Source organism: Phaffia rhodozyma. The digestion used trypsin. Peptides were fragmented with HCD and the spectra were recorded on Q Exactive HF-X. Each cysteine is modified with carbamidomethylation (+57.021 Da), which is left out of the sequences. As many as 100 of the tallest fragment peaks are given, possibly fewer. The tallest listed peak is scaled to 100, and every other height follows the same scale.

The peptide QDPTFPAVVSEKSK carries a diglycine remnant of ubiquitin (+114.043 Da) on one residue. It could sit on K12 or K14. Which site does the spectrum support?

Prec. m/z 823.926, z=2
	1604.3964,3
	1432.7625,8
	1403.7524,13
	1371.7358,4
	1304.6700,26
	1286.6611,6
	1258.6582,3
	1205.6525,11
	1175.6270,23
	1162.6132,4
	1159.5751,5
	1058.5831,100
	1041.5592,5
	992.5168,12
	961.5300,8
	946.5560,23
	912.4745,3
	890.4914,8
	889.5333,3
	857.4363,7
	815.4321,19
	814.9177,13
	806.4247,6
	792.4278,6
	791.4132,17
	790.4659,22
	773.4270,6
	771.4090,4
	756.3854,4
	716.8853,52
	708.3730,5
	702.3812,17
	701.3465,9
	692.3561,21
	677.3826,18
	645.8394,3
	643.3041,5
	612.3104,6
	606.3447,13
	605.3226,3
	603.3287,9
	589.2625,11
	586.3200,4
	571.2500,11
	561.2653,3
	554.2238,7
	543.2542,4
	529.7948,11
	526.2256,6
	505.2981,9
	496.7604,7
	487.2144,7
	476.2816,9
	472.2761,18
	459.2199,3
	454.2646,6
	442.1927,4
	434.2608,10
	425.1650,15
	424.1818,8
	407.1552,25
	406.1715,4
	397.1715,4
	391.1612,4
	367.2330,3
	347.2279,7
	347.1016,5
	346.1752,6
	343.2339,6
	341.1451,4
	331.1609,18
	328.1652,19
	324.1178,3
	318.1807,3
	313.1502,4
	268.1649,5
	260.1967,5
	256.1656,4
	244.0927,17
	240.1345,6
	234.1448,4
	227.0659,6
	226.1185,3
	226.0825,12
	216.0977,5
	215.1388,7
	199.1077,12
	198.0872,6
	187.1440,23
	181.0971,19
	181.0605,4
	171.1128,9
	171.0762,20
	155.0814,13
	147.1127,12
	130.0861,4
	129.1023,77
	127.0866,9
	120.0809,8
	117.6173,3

A fit to y1 at 147.1127 and y2 at 234.1448 is obtained with K12 and not with K14. The modified site is K12, giving QDPTFPAVVSEK[+114.0429]SK.

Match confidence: firm, 99%
Peak assignments: {"immonium F": 120.08, "y1-H2O": 129.10, "y1-NH3": 130.09, "y1": 147.11, "a2": 216.10, "b2-H2O": 226.08, "b2-NH3": 227.07, "y2": 234.14, "b2": 244.09, "internal-PAV": 268.16, "a3": 313.15, "b3-NH3": 324.12, "internal-PTF-H2O": 328.17, "b3": 341.15, "internal-PTF": 346.18, "internal-PAVV": 367.23, "b4-H2O": 424.18, "b4-NH3": 425.17, "b4": 442.19, "internal-PAVVS": 454.26, "internal-SEK[+114.0429]": 459.22, "y3": 476.28, "y9++": 529.79, "a5": 561.27, "b5-H2O": 571.25, "b5": 589.26, "y10++": 603.33, "y4": 605.32, "y5": 692.36, "y12++": 702.38, "p-H2O++": 814.92, "y7": 890.49, "y8": 961.53, "y9-NH3": 1041.56, "y9": 1058.58, "y10": 1205.65, "y12": 1403.75}
Looks chimeric with: TLKENDGVIATASSLK/2 at m/z 823.95, with b2 215.14, y2 260.20, b3 343.23, y3 347.23, y4 434.26, b4 472.28, y5 505.30, b5 586.32, y6 606.34, y7 677.38, b6 701.35, y8 790.47, b8 857.44, y9 889.53, y10 946.56, y12 1175.63, y13 1304.67, y14 1432.76